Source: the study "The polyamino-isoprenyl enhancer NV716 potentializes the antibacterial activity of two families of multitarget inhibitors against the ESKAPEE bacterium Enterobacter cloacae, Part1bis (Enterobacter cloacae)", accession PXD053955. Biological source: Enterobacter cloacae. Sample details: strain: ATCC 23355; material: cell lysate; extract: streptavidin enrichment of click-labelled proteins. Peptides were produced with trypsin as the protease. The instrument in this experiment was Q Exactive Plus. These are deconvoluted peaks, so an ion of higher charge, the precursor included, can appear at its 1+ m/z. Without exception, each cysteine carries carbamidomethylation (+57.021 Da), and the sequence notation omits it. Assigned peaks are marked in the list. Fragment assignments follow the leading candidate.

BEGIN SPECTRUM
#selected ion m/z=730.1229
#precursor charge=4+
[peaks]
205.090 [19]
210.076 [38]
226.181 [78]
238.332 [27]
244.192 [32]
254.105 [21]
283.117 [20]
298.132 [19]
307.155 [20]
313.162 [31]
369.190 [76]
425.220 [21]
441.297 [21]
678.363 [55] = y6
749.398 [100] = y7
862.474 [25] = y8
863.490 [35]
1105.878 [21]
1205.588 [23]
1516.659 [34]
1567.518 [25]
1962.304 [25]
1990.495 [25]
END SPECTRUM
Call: APALMAGHSLGEYSALVCAGVIAFADAVR [about even]